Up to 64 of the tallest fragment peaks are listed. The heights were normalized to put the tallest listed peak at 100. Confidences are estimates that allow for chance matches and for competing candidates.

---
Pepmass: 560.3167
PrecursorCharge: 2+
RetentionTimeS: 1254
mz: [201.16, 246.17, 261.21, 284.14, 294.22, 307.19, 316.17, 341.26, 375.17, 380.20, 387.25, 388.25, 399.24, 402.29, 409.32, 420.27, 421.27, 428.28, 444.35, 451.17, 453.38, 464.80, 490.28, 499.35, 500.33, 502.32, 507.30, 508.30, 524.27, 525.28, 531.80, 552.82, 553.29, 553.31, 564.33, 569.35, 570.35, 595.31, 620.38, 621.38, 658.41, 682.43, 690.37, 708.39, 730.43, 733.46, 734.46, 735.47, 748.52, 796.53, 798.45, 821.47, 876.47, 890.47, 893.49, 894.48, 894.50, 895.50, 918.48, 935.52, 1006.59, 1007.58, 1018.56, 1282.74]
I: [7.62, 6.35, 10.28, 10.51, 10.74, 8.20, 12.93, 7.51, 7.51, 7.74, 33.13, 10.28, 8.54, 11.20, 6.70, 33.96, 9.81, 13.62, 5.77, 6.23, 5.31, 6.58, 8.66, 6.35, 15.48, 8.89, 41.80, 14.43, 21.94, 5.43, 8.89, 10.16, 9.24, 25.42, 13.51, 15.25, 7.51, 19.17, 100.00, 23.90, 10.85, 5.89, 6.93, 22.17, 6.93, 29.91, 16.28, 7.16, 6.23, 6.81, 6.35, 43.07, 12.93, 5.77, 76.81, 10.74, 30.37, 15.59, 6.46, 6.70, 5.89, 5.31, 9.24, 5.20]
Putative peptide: LIC[+57.0215]LLSLC[+57.0215]K
ID confidence: high
PTMs: carbamidomethylation on C3 and carbamidomethylation on C8
Mass error: -0.3 ppm
Bonds covered: 7 of 8
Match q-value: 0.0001
Neutral mass: 1118.619 Da
Labelled peaks: y2 307.19; b3 387.25; b3+i 388.25; y3-H2O 402.29; y3 420.27; y3+i 421.27; y4-NH3 490.28; b4 500.33; y4 507.30; y4+i 508.30; b5-H2O 595.31; y5 620.38; y5+i 621.38; b6-H2O 682.43; y6 733.46; y6+i 734.46; b7-NH3 796.53; y7-NH3 876.47; y7 893.49; y7+i 894.48; y8 1006.59

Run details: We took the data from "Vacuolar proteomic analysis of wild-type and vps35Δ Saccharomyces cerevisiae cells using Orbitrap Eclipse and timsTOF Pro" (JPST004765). The sample under study is from Saccharomyces cerevisiae. The sample: strain: BY4741; material: isolated vacuoles; genotype: vps35 deletion; time: stationary phase. The protease here was trypsin. Fragment tolerance: 0.5 m/z.